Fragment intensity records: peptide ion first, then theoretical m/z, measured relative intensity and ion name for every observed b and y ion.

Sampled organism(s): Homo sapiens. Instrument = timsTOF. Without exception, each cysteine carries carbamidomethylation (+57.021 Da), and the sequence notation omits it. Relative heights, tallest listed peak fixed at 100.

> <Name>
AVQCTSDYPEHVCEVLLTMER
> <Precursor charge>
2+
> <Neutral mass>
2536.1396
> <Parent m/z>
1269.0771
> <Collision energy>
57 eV
	536.250; 59% y4
	649.334; 58% y5
	762.309; 75% b7
	762.418; 100% y6
	925.372; 21% b8
	1150.559; 14% y9
	1288.526; 12% b11
	1387.595; 19% b12

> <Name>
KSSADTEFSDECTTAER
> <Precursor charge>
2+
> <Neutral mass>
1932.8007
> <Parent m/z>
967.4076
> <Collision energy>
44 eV
	489.230; 73% b5
	590.278; 84% b6
	719.321; 55% b7
	737.325; 100% y6
	866.367; 71% y7
	866.389; 69% b8
	981.394; 81% y8
	1068.426; 90% y9
	1197.491; 56% b11

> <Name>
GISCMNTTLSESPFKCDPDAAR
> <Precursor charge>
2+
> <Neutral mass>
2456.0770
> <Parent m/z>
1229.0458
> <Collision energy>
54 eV
	317.193; 65% y3
	529.273; 92% y5
	644.300; 98% y6
	804.331; 100% y7
	1194.513; 73% b11